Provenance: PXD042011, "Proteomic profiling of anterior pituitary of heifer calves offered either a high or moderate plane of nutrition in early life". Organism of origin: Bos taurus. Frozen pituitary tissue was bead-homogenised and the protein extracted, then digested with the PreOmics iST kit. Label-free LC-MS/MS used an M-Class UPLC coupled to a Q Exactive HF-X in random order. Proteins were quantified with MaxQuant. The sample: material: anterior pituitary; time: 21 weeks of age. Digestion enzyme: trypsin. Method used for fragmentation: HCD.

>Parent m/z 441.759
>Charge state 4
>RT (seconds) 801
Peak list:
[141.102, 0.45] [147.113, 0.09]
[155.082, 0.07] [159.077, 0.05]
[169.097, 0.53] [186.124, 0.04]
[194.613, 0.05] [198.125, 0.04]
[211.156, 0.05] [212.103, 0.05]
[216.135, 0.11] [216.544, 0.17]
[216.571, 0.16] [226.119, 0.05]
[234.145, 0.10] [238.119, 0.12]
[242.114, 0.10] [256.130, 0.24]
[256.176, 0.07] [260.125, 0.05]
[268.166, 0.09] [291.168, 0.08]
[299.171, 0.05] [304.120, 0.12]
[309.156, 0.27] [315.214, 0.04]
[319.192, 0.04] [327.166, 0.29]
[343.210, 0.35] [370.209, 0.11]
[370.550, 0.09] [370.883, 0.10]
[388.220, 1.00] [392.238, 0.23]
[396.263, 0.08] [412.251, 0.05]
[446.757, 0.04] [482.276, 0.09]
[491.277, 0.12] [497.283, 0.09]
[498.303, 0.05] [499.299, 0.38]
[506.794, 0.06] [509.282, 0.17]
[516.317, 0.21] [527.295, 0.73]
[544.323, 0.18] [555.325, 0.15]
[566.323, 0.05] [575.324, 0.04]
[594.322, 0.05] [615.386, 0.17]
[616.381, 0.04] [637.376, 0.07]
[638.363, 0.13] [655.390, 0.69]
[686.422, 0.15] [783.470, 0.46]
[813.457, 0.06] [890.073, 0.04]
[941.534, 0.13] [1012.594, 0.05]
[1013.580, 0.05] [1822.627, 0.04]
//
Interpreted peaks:
mz,ion
147.113,y1 +K
234.145,y2 +S
291.168,y3 +G
388.220,y4 +P
194.613,y4++
516.317,y5 +K
615.386,y6 +V
686.422,y7 +A
783.470,y8 +P
392.238,y8++
941.534,y10 +SA
506.794,y11++ +A
555.325,y12++ +P
370.550,y12+++
256.176,b2 +RV
343.210,b3 +S
527.295,b5 +PS
655.390,b6 +K
491.277,b10++
575.324,b12++ +PA
216.135,y2-H2O
370.209,y4-H2O
498.303,y5-H2O
509.282,b5-H2O
637.376,b6-H2O
638.363,b6-NH3
319.192,b6-H2O++
446.757,b9-H2O++
482.276,b10-H2O++
566.323,b12-H2O++
315.214,a3
499.299,a5
141.102,PA-CO internal
155.082,PG internal
159.077,AS internal
169.097,PA internal
238.119,PAS-H2O internal
242.114,PGS internal
256.130,PAS internal
268.166,PAV internal
327.166,PASA internal
396.263,PAVK internal
370.883,y12+++ iso1
Potential peptides:
1) RVSPSKPASAPAVKPGSK (secure, 99%)
Elemental formula: C77H134N24O23; Calculated mass: 1763.0054 Da; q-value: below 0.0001; Protein match: Microtubule-associated protein 4 (MAP4, P36225); Precursor neutral mass: 1763.007 Da